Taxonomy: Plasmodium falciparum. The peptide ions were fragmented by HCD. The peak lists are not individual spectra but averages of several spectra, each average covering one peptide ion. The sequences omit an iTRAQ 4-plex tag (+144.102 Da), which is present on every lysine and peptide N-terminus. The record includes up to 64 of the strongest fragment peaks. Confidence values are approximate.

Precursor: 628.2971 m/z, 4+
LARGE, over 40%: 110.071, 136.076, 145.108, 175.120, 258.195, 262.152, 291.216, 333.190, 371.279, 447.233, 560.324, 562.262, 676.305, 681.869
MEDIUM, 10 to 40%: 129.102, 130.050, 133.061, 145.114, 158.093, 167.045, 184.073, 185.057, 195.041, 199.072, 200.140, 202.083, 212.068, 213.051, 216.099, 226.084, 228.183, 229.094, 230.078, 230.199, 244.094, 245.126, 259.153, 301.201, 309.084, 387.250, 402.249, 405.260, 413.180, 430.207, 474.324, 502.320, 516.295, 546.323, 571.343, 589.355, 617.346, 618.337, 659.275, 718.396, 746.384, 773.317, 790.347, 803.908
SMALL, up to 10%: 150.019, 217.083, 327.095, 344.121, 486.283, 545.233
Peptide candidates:
* IIMSEEKNEENDNNDNASR - firm, 99%
Order taken from the database: E6-K7, N11-D12
Assigned peaks:
175.12 y1
262.15 y2
333.19 y3
447.23 y4
562.26 y5
676.31 y6
790.35 y7
258.20 b1
371.28 b2
502.32 b3
589.36 b4
718.40 b5
560.32 b7^2
617.35 b8^2
681.87 b9^2
746.38 b10^2
158.09 y1-NH3
245.13 y2-NH3
430.21 y4-NH3
545.23 y5-NH3
659.28 y6-NH3
773.32 y7-NH3
571.34 b4-H2O
230.20 a1
474.32 a3
199.07 internal-SE-H2O
202.08 internal-ND-CO
216.10 internal-NE-CO
217.08 internal-SE
226.08 internal-NE-H2O
229.09 internal-NN
230.08 internal-ND
244.09 internal-NE
344.12 internal-NDN
387.25 internal-KN
402.25 internal-EK
516.30 internal-EKN
145.11 tag ion